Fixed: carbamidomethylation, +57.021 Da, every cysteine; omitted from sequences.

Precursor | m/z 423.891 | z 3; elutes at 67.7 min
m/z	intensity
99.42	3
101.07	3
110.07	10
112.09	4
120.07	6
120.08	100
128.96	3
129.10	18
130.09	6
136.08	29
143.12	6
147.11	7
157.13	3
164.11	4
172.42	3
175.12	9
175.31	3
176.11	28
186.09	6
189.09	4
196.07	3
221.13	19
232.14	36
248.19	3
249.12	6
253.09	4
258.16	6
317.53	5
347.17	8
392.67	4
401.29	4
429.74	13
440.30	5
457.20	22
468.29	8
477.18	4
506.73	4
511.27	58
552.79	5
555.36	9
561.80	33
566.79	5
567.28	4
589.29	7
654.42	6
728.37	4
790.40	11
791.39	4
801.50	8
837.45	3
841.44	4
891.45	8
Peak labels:
mz,ion
175.12,y1
232.14,y2
347.17,y3
589.29,y5
429.74,y7++
511.27,y8++
561.80,y9++
249.12,b2
728.37,y6-NH3
841.44,y7-NH3
552.79,y9-H2O++
221.13,a2
112.09,immonium R-NH3
120.08,immonium F
136.08,immonium Y
Likeliest peptide: FTYIRLEN(deam)GR (confidence 0.99)
Formula: C57H88N16O17; Intensity explained: 58%; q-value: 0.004; From protein: Transporter (BATR1942_10315, A0ABM5LYM9); Species: Bacillus atrophaeus; Precursor neutral mass: 1268.651 Da

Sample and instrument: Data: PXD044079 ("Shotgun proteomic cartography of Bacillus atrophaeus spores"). Source organism: Bacillus atrophaeus ATCC 9372. Sample conditions: strain: ATCC 9372; material: spores; extract: SDS-PAGE single band, trypsin digest. The protease used was trypsin. These spectra were measured on Q Exactive HF.